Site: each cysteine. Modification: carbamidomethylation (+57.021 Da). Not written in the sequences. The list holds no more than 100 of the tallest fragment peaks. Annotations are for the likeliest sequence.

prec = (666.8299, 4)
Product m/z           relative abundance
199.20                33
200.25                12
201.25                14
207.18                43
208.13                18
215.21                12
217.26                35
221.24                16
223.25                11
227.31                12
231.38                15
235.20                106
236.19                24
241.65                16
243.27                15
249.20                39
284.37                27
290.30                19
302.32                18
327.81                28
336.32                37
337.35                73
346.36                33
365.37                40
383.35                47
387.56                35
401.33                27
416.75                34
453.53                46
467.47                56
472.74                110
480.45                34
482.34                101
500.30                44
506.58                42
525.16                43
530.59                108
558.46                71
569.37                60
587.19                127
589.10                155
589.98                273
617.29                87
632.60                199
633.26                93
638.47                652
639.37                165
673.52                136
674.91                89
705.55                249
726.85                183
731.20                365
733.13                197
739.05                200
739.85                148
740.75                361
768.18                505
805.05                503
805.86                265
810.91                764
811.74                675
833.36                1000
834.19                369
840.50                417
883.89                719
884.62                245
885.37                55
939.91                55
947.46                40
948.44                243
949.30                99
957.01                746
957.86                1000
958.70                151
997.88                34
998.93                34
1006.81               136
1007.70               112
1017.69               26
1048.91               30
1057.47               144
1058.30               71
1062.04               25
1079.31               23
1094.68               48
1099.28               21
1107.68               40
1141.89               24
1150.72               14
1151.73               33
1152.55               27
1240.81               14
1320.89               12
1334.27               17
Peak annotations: y6^2 at 337.35 | y8^2 +RN(+0.98) at 472.74 | y10^2 +ID at 587.19 | y12^2 +CF at 740.75 | y14^2 +GQ at 833.36 | y15^2 +T at 883.89 | y16^2 +F at 957.01 | y16^3 at 638.47 | y17^2 +V at 1006.81 | y19^2 +TT at 1107.68 | y19^3 at 739.05 | y20^3 +S at 768.18 | y21^3 +E at 810.91 | b2 +FS at 235.20 | b10 at 1057.47 | a2 at 207.18 | y6 or b12^2 at 673.52 | y16-NH3^2 or y16-H2O^2 at 948.44 | b10 iso1 at 1058.30
Peptide candidates:
- FSESTTVFTGQCFIDRN(+0.98)GKEVLK, probability 0.95
Calculated mass: 2663.2901 Da | Precursor error: +0.1 ppm | Bond coverage: 12 of 22 | Protein match: Avidin (AVD, P02701) | Taxon: Gallus gallus | Measured neutral mass: 2663.290 Da | Order not shown by the fragments: F1-S2, C12-F13, I14-D15, R16-N17, G18-K23

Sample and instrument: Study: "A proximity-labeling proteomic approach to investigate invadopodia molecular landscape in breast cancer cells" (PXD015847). This sample is of Homo sapiens origin. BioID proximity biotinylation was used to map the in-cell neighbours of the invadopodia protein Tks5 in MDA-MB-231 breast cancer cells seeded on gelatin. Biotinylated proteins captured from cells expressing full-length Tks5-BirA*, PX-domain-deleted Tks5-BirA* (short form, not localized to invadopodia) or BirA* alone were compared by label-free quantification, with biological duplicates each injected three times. Experimental condition: strain: MDA-MB-231; material: cells; extract: avidin pulldown of biotinylated proteins. Protease for the digest: trypsin. The instrument was LTQ Orbitrap Velos. Fragment tolerance: 0.5 m/z.